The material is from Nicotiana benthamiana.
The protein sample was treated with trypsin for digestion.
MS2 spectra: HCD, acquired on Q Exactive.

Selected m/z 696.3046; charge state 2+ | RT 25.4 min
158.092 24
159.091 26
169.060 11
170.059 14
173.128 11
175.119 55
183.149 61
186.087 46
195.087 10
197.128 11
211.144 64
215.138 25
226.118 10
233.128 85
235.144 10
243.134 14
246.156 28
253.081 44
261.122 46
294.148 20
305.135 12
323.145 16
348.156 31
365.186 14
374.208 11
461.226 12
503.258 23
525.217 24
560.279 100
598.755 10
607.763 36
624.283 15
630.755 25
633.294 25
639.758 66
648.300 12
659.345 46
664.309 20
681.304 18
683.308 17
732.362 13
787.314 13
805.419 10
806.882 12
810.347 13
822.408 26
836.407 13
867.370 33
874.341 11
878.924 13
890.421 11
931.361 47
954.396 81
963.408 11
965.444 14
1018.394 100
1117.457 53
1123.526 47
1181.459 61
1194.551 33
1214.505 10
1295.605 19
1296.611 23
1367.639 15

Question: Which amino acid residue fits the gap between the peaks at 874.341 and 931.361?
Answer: They sit 57.020 apart, and that matches glycine (G) (residue mass 57.021).

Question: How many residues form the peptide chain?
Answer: 12 amino acid residues.

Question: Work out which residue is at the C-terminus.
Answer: K = lysine.

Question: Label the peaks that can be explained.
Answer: 294.15 is y2, 365.19 is y3, 525.22 is y4, 787.31 is y6, 874.34 is y7, 931.36 is y8, 1018.39 is y9, 1181.46 is y10, 639.76 is y11²⁺, 211.14 is b2, 374.21 is b3, 348.16 is y3-NH3, 810.35 is y7-CH4SO, 867.37 is y8-CH4SO, 954.40 is y9-CH4SO, 1117.46 is y10-CH4SO, 1214.51 is y11-CH4SO, 607.76 is y11-CH4SO²⁺, 630.76 is y11-H2O²⁺, 183.15 is a2

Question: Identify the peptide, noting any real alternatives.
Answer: LPYSGSFDC[Carbamidomethyl]AM[Oxidation]K 0.99

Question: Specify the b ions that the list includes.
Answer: b2 and b3.

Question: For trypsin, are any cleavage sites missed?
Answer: No missed sites.

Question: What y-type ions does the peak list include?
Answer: y2, y3, y4, y6, y7, y8, y9, y10 and y11.